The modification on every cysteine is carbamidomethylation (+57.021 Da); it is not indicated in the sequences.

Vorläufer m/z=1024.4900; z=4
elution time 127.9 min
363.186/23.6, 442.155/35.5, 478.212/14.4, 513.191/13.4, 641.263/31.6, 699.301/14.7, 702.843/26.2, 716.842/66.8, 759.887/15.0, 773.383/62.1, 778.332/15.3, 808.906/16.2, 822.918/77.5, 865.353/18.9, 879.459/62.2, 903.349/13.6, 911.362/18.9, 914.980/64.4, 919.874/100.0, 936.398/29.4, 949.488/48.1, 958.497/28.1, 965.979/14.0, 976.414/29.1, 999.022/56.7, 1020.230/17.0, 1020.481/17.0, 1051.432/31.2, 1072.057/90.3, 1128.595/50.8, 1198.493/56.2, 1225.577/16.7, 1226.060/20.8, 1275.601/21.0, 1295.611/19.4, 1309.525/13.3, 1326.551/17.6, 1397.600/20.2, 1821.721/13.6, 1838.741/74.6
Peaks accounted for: 919.87 is y16 2+; 1072.06 is b20 2+; 822.92 is b15 2+; 1838.74 is y16; 716.84 is b13 2+; 914.98 is b17 2+; 879.46 is b16 2+; 773.38 is b14 2+; 999.02 is b19-H2O 2+; 1198.49 is y10; 1128.60 is b21 2+; 949.49 is b18-H2O 2+; 442.16 is int. PNDD; 1051.43 is y9; 936.40 is y8; 976.41 is y17 2+; 958.50 is b18 2+; 363.19 is y3; 1397.60 is y12; 1295.61 is b12; 911.36 is y16-NH3 2+; 865.35 is y7; 1326.55 is y11; 778.33 is y6; 699.30 is y12 2+; 478.21 is y4; 1821.72 is y16-NH3; 513.19 is int. PNDDA; 1309.53 is y11-NH3
Proposed peptides:
  LVLGTHTSDEQNHLVIASVQLPNDDAQFDASHYDSEK picked at isotope +1	strong, 90%
Mods: none; Calculated monoisotopic mass: 4092.9301 Da; Cleavages seen: 18 of 36; Protein match: Histone-binding protein RBBP4 (RBBP4, Q09028); Protein positions: 66-102; Neutral mass: 4093.931 Da (M+1 peak)

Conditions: The analysed material came from Homo sapiens. The sample: material: cultured cells; medium: RPMI 1640 with 10% fetal calf serum. enzyme=trypsin. The data were collected using HCD fragmentation.